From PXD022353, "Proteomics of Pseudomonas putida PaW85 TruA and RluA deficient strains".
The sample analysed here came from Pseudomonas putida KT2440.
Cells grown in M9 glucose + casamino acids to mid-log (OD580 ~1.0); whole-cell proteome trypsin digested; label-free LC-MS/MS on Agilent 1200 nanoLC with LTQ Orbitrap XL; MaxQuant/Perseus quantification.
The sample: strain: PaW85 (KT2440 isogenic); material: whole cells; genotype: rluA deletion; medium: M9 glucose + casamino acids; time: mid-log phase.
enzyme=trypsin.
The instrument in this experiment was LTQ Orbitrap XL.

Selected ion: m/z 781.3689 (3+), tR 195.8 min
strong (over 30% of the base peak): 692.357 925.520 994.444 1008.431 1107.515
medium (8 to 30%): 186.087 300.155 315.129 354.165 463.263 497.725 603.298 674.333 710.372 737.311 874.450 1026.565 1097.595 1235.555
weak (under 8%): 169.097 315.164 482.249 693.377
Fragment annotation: y(4) at 482.25, y(8) at 994.44, y(8)^2+ at 497.73, b(7) at 737.31, b(10) +VDG at 1008.43, b(11) +V at 1107.52, b(12) +Q at 1235.56
Best candidate: HPDTTNAVDGVQLPNWDGFMK - 90%
Modifications: none
Calculated monoisotopic mass: 2341.0797 Da
Mass error: +2.2 ppm
Explained intensity: 36%
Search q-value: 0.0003
Source protein: ATP-grasp domain-containing protein (PP_2330, Q88KG0)
Protein positions: 219-239
Protein's organism: Pseudomonas putida
Measured neutral mass: 2341.085 Da
Residues whose order the peaks leave open: H1-A7, V8-G10, P14-D17, G18-K21